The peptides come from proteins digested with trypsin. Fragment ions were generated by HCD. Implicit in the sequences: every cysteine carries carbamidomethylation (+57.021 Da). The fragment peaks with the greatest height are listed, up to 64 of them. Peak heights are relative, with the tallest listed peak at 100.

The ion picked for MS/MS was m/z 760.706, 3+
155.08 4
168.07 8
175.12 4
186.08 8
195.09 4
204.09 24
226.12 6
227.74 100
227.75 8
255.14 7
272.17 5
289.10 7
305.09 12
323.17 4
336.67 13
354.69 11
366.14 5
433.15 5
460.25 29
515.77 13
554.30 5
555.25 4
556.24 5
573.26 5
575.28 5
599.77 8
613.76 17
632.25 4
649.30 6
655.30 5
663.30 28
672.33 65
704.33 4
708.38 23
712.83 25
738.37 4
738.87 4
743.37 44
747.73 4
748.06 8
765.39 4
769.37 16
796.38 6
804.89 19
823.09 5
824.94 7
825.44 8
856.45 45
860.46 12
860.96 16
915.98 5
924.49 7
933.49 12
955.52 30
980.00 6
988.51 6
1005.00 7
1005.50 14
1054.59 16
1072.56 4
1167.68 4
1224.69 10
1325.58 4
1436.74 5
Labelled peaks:
175.12 → y1 +R
272.17 → y2 +P
460.25 → y4 +TS
575.28 → y5 +D
672.33 → y6 +P
336.67 → y6^2+
743.37 → y7 +A
856.45 → y8 +I
955.52 → y9 +V
1054.59 → y10 +V
1167.68 → y11 +L
1224.69 → y12 +G
824.94 → y16^2+
860.46 → y17^2+ +A
924.49 → y18^2+ +Q
988.51 → y19^2+ +Q
305.09 → b3 +SGC
433.15 → b4 +Q
632.25 → b6 +QA
613.76 → b12^2+
1325.58 → b13 +V
663.30 → b13^2+
712.83 → b14^2+ +V
769.37 → b15^2+ +I
804.89 → b16^2+ +A
255.14 → y2-NH3
655.30 → y6-NH3
915.98 → y18-NH3^2+
980.00 → y19-NH3^2+
796.38 → b16-NH3^2+
195.09 → HG internal
289.10 → CQ internal
825.44 → y16^2+ isotope
860.96 → y17^2+ isotope
Likeliest peptide: SGCQQAASEHGLVVIAPDTSPR
Reliability: near certain, 99%
Modified residues: only the fixed ones
Chemical formula: C94H154N30O34S
Calculated monoisotopic mass: 2279.0964 Da
Bond coverage: 15 of 21
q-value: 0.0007
Neutral mass: 2279.096 Da
Residues whose order the peaks leave open: S1-C3, A7-H10, T19-S20
Probable co-eluting peptide: QTSQQPAGPPAQQRPPPQGGPPQPGPGPQR, 4+, precursor 760.39. Ions: y5 554.30, b5 573.26, y7 708.38, y9 933.49